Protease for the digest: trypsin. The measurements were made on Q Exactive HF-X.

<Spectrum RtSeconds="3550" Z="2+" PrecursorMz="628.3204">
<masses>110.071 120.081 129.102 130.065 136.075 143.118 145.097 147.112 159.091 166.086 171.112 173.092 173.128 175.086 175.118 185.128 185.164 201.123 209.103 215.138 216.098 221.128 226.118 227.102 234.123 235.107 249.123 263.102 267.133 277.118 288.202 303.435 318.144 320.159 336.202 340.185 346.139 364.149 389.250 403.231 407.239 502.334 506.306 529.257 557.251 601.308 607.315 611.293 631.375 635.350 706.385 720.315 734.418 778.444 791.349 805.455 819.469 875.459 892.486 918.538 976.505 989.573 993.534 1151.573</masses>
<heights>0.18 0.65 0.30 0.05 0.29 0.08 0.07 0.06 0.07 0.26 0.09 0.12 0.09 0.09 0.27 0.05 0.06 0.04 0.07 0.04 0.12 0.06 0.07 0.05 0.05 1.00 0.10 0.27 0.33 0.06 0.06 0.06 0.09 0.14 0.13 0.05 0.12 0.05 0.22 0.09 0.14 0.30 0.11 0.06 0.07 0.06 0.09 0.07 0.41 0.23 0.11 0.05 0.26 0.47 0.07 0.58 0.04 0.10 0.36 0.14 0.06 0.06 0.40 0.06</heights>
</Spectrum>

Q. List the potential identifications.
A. DFTNFEITIR
Confidence: 0.99

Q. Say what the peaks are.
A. 235.107 (a2), 120.081 (immonium F), 778.444 (y6), 631.375 (y5), 993.534 (y8), 892.486 (y7), 502.334 (y4), 263.102 (b2), 175.118 (y1), 389.250 (y3), 346.139 (b3-H2O), 216.098 (internal-TN), 249.123 (internal-FT), 875.459 (y7-NH3), 277.118 (internal-FE), 976.505 (y8-NH3), 221.128 (internal-FT-CO), 288.202 (y2), 364.149 (b3), 215.138 (internal-IT)

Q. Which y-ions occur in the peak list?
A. y1, y2, y3, y4, y5, y6, y7 and y8.